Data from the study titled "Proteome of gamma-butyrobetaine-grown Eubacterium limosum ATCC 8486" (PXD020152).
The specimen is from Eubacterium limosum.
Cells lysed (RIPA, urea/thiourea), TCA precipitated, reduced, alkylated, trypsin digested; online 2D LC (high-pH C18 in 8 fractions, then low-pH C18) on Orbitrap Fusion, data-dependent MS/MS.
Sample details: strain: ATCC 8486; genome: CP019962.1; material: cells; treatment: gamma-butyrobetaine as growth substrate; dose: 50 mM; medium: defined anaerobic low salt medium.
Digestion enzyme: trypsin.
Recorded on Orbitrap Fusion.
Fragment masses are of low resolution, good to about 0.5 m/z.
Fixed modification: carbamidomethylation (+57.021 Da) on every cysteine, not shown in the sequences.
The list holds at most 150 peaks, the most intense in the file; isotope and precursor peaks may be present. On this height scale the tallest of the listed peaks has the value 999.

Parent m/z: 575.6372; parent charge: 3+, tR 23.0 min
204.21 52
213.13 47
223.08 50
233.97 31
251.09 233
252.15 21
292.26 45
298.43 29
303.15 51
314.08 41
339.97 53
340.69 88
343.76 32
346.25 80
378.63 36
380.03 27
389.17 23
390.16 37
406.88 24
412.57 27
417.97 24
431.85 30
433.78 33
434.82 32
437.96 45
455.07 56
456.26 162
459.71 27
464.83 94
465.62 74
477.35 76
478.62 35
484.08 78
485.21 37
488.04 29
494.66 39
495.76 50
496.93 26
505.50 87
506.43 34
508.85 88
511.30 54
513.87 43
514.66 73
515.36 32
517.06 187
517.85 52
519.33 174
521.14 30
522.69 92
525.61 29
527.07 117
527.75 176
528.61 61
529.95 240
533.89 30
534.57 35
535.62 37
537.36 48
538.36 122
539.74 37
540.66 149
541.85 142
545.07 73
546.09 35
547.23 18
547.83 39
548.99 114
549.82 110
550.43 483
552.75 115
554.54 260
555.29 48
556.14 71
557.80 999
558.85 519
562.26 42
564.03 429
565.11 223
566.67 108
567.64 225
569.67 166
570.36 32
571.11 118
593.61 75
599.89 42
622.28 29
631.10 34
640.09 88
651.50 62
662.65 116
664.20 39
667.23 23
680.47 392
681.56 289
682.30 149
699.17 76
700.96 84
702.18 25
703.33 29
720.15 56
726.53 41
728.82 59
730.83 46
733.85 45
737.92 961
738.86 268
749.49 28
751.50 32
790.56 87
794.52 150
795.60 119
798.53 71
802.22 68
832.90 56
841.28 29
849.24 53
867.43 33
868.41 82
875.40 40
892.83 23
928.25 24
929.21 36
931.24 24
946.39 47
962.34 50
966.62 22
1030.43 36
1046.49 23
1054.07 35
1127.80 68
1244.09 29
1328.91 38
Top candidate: HLIYASSSSVYGANKK 99%
Mods: none; Chemical formula: C77H121N21O24; Monoisotopic mass: 1723.8893 Da; Mass error: +0.3 ppm; Cleavages seen: 6 of 15; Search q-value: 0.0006
Explained peaks:
y3	389.17
y6	680.47
y6(2+)	340.69
y11(2+)	564.03
y14(2+)	737.92
y15(2+)	794.52
b2	251.09
b9	946.39
b3-H2O	346.25
b9-H2O(2+)	464.83
b15(3+) or b4	527.07
precursor-H2O(3+)	569.67